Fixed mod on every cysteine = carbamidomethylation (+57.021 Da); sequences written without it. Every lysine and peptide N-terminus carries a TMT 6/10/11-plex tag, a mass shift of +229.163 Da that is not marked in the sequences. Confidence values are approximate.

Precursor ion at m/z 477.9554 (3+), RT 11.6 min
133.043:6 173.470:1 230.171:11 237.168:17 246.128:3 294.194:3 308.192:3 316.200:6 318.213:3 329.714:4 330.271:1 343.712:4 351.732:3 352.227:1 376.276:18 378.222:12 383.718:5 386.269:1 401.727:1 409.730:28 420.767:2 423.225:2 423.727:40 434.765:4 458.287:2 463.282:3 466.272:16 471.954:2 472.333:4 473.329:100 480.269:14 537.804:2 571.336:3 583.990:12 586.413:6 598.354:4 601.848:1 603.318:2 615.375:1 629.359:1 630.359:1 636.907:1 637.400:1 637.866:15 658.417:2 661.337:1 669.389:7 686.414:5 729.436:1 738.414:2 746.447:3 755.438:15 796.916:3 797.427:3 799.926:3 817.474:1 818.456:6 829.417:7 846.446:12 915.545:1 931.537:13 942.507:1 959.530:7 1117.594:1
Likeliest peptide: RGATACLPK (99%)
Chemical formula: C56[13C]8H112N16[15N]2O16S; Theoretical neutral mass: 1430.8433 Da; Matched intensity: 62%; Cleavages seen: 6 of 8; Protein match: SRCR domain-containing protein (CHLRE_02g099350v5, A0A2K3E279); Observed mass: 1430.844 Da; Order not shown by the fragments: G2-T4
Fragment assignments:
m/z 133.043: immonium C(cam)
m/z 230.171: whole tag
m/z 237.168: y2^2+
m/z 308.192: b4^2+
m/z 343.712: b5^2+
m/z 376.276: y1
m/z 386.269: b1
m/z 423.727: b6^2+
m/z 471.954: precursor-H2O^3+
m/z 473.329: y2
m/z 480.269: b7^2+
m/z 586.413: y3
m/z 598.354: b4-NH3
m/z 615.375: b4
m/z 658.417: a5
m/z 669.389: b5-NH3
m/z 686.414: b5
m/z 746.447: y4
m/z 817.474: y5
m/z 818.456: a6
m/z 829.417: b6-NH3
m/z 846.446: b6
m/z 931.537: a7
m/z 942.507: b7-NH3
m/z 959.530: b7

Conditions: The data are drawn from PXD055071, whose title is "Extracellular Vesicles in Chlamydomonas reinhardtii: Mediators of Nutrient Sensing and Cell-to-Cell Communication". The sample was obtained from Chlamydomonas reinhardtii. The sample: material: extracellular vesicles from culture medium. Proteolytic enzyme: trypsin. Fragmentation by HCD; spectra measured on Orbitrap Fusion.